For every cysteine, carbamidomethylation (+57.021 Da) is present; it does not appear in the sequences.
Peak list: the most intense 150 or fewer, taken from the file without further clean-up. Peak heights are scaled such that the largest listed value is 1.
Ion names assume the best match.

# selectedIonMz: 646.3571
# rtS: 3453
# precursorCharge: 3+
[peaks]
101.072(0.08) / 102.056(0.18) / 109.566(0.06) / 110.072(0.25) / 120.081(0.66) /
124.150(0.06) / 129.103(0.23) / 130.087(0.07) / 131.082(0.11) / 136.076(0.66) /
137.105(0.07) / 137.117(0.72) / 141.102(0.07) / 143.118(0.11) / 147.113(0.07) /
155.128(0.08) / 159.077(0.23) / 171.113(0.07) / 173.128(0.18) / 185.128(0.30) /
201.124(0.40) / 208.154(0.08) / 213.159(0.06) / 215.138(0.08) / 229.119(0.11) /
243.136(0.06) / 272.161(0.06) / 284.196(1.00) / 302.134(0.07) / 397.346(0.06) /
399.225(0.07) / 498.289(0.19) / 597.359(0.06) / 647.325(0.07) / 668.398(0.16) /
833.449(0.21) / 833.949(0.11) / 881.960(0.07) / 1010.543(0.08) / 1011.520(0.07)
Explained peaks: 284.196: y2, 120.081: immonium F, 201.124: internal IS, 185.128: y1, 159.077: b2, 833.449: y15++, 498.289: y4, 173.128: internal IS-CO, 668.398: y6, 833.949: y15++ isotope, 229.119: internal DL, 143.118: internal GI-CO, 131.082: a2, 1010.543: y9, 208.154: internal AK[+8.0142], 171.113: internal GI, 399.225: y3, 302.134: internal SDV, 597.359: y5, 272.161: b3
Leading candidate: TGISDVFAK[+8.0142]NDLAVVDVR[+10.0083] (99%)
PTMs: a heavy SILAC label on K9 and a heavy SILAC label on R18
Molecular formula: C72[13C]12H139N17[15N]6O28
Calculated monoisotopic mass: 1936.0385 Da
Precursor mass error: +5.7 ppm
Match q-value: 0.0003
Protein: Nucleolin (NCL, P19338)
Order taken from the database: T1-G2, S4-K9, N10-L12

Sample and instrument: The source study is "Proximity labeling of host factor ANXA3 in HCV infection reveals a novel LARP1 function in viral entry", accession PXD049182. The protease here was trypsin. Measured on Q Exactive (HCD).